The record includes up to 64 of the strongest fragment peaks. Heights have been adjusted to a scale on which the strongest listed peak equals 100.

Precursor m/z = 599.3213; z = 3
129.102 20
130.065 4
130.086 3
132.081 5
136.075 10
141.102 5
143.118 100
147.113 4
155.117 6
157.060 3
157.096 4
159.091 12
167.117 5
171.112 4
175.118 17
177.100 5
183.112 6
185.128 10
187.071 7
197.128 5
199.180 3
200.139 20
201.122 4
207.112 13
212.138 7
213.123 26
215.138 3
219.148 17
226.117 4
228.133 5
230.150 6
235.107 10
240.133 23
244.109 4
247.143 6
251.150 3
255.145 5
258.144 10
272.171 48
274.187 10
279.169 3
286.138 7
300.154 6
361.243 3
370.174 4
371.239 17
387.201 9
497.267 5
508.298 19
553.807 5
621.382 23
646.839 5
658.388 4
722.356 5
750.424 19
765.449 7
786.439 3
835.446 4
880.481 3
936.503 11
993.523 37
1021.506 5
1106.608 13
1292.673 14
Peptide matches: {"(cam)-LSFVGELGWELHVPR": 0.90}
Chemical formula: C84H126N22O22 | Calculated monoisotopic mass: 1794.9417 Da | Mass error: +0.2 ppm | Share of listed intensity explained: 73% | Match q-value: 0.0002 | Measured neutral mass: 1794.942 Da | Order not fixed by the main ion series: F3-V4, G5-E6
Assignments: 175.118 y1; 272.171 y2; 371.239 y3; 508.298 y4; 621.382 y5; 750.424 y6; 936.503 y7; 993.523 y8; 497.267 y8^2; 1106.608 y9; 553.807 y9^2; 1292.673 y11; 646.839 y11^2; 171.112 b1; 258.144 b2; 255.145 y2-NH3; 240.133 b2-H2O; 387.201 b3-H2O; 143.118 a1; 230.150 a2; 129.102 int VG-CO; 157.096 int VG; 187.071 int GE; 197.128 int VP; 207.112 int SF-CO; 219.148 int FV-CO; 235.107 int SF; 244.109 int GW; 247.143 int FV; 251.150 int LH; 286.138 int VGE; 300.154 int GEL; 159.091 Imm-W

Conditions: Recorded for this sample: genotype: wild type. Proteins were proteolysed with trypsin. Acquired with HCD fragmentation.